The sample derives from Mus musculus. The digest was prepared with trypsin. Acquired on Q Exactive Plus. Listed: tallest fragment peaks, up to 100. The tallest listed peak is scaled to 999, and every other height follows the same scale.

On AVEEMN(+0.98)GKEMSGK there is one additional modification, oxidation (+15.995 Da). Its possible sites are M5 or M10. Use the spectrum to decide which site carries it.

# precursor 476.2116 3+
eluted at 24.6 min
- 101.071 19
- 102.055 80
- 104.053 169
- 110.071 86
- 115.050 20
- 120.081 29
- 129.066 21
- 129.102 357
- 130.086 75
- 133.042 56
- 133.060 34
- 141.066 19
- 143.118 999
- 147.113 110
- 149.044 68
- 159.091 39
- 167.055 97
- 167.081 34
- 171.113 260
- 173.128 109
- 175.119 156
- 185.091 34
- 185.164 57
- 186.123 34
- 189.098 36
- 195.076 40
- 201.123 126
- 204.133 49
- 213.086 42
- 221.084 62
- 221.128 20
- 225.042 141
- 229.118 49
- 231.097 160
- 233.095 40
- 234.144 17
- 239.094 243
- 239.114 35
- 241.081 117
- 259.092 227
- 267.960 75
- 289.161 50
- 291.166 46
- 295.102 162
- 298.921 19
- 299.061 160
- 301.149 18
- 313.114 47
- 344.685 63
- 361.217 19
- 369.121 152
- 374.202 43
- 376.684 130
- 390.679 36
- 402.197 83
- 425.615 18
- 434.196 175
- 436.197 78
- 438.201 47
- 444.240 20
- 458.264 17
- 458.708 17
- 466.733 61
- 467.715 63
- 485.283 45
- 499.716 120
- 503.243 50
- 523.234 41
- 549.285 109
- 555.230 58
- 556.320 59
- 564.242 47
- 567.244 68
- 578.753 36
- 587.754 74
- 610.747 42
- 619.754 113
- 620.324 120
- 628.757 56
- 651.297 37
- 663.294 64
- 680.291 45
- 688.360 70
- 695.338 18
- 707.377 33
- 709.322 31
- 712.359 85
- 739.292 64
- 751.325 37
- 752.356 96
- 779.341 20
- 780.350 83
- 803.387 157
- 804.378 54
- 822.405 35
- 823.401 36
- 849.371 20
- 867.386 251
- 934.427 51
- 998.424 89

The modification sits at M10, so the peptide is AVEEMN(+0.98)GKEM(+15.99)SGK. The modification must be on M10, not on M5, to fit y7++ at 376.684, y8++ at 434.196 and y8 at 867.386.

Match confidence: high, 99%
Ions assigned:
- 143.118: a2
- 129.102: y1-H2O
- 171.113: b2
- 867.386: y8
- 434.196: y8++
- 104.053: imm M
- 803.387: y8-CH4SO
- 376.684: y7++
- 499.716: y9++
- 619.754: y11-H2O++
- 147.113: y1
- 752.356: y7
- 998.424: y9
- 402.197: y8-CH4SO++
- 102.055: imm E
- 130.086: y1-NH3
- 688.360: y7-CH4SO
- 567.244: y5
- 467.715: y9-CH4SO++
- 344.685: y7-CH4SO++
- 555.230: y10-H2O++
- 628.757: y11++
- 934.427: y9-CH4SO
- 503.243: y5-CH4SO
- 204.133: y2
- 564.242: y10++
- 438.201: y4
- 291.166: y3
- 374.202: y4-CH4SO
- 186.123: y2-H2O
- 849.371: y8-H2O
- 695.338: y6
- 301.149: int. N(+0.98)GK